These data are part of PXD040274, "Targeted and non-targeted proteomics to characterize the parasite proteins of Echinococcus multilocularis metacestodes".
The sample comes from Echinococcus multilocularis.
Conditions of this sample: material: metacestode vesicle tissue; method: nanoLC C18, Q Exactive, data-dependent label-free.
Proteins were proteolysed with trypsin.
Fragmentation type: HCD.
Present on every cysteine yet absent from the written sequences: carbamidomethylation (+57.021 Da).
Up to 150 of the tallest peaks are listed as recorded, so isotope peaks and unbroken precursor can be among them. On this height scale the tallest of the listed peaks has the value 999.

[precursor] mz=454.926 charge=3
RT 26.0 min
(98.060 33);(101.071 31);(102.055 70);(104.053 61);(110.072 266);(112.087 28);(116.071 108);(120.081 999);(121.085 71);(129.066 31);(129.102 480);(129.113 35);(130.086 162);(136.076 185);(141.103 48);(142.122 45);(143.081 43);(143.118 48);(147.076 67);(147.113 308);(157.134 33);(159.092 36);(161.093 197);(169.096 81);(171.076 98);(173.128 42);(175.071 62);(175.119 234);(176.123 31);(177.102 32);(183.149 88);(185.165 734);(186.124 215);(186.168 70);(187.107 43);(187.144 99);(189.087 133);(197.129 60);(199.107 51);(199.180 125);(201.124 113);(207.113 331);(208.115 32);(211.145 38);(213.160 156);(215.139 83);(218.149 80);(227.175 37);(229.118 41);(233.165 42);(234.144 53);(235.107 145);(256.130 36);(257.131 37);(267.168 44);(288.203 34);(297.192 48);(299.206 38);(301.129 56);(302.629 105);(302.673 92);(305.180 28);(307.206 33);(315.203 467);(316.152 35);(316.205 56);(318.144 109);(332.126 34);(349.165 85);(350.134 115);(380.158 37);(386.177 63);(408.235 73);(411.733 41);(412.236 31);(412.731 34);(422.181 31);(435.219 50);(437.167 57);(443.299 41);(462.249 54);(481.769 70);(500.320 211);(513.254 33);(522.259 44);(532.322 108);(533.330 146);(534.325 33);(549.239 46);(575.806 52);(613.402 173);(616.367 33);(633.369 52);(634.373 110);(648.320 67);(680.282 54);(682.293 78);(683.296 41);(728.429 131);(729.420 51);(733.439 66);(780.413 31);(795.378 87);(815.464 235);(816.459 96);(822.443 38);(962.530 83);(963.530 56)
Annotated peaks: 147.113 = y1 +K; 218.149 = y2 +A; 315.203 = y3 +P; 443.299 = y4 +K; 500.320 = y5 +G; 613.402 = y6 +I; 307.206 = y6 2+; 728.429 = y7 +D; 815.464 = y8 +S; 408.235 = y8 2+; 962.530 = y9 +F; 481.769 = y9 2+; 575.806 = y11 2+ +TS; 213.160 = b2 +VL; 129.102 = y1-H2O; 130.086 = y1-NH3; 201.124 = y2-NH3; 297.192 = y3-H2O; 185.165 = a2; 299.206 = internal IGK; 316.152 = internal SDI; 332.126 = internal FSD-H2O; 350.134 = internal FSD; 437.167 = internal SFSD; 120.081 = F immonium; 121.085 = F immonium isotope; 186.168 = a2 isotope; 316.205 = y3 isotope; 963.530 = y9 isotope
Possible sequences:
#1 VLTSFSDIGKPAK - 0.99
Modified residues: none
Theoretical neutral mass: 1361.7555 Da
Backbone bonds with an ion: 10 of 12
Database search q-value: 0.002
Protein match: adenylate cyclase (EmuJ_001004700, A0A068YG79)